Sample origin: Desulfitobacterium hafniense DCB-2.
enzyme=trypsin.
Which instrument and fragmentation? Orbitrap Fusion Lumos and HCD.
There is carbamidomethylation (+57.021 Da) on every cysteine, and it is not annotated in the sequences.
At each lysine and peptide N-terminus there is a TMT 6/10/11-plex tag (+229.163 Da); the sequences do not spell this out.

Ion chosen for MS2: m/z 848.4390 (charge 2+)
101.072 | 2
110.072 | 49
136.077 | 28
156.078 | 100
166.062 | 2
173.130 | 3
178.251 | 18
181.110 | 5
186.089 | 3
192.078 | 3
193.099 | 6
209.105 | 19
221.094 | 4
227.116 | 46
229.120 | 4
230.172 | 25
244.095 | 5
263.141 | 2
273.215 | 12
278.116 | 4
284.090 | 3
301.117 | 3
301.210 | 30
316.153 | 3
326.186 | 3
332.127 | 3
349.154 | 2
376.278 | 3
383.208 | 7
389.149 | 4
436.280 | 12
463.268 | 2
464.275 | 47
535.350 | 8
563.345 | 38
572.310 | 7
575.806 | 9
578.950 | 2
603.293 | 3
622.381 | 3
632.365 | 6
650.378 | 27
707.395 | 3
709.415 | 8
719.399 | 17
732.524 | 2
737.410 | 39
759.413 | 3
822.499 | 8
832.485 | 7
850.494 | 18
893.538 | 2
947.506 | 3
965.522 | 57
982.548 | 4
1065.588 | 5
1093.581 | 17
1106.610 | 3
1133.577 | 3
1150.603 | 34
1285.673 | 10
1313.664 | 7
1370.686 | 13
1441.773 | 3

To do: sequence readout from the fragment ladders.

With m/z 848.4390 and charge 2+, the precursor has a neutral mass of 1694.863 Da.

Take water plus a proton (19.018) as the start and read the y series from the C-terminus:
y1 156.078: +137.060 = H
y2 227.116: +71.038 = A
y3 326.186: +99.070 = V
y4 383.208: +57.022 = G
y6 603.293: +220.085 = maybe G + Y; order not shown
Gap from the last y ion to MH+: 1092.58 = a stretch of undetermined residues

Take a proton (1.007) as the start and read the b series from the N-terminus:
b1 301.210: +300.203 = A with the terminal +229.16
b2 464.275: +163.065 = Y
b3 563.345: +99.070 = V
b4 650.378: +87.033 = S
b5 737.410: +87.032 = S
b6 850.494: +113.084 = L/I
b7 965.522: +115.028 = D
b8 1093.581: +128.059 = Q
b9 1150.603: +57.022 = G
b10 1313.664: +163.061 = Y
b11 1370.686: +57.022 = G
Going from the last b ion to the whole peptide (MH+ minus water): 307.17 = a stretch of undetermined residues

Sequence matched: AYVSSLDQGYGVAH (theoretical mass 1694.847 Da). Caveat: nothing in these steps tells L from I.

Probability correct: 99%
Identified fragments: y1 = 156.078 | y2 = 227.116 | y3 = 326.186 | y4 = 383.208 | y6 = 603.293 | b1 = 301.210 | b2 = 464.275 | b3 = 563.345 | b4 = 650.378 | b5 = 737.410 | b6 = 850.494 | b7 = 965.522 | b8 = 1093.581 | b9 = 1150.603 | b10 = 1313.664 | b11 = 1370.686 | y2-H2O = 209.105 | b4-H2O = 632.365 | b5-H2O = 719.399 | b6-H2O = 832.485 | b7-H2O = 947.506 | b9-NH3 = 1133.577 | a1 = 273.215 | a2 = 436.280 | a3 = 535.350 | a4 = 622.381 | a5 = 709.415 | a6 = 822.499 | a8 = 1065.588 | a10 = 1285.673 | int(QG) = 186.089 | int(GY-CO) = 193.099 | int(GY) = 221.094 | int(LD) = 229.120 | int(DQ) = 244.095 | int(YV) = 263.141 | int(GYG) = 278.116 | int(DQG) = 301.117 | int(SLD) = 316.153 | int(QGY) = 349.154 | immonium Q = 101.072 | immonium H = 110.072 | immonium Y = 136.077 | cleaved tag = 230.172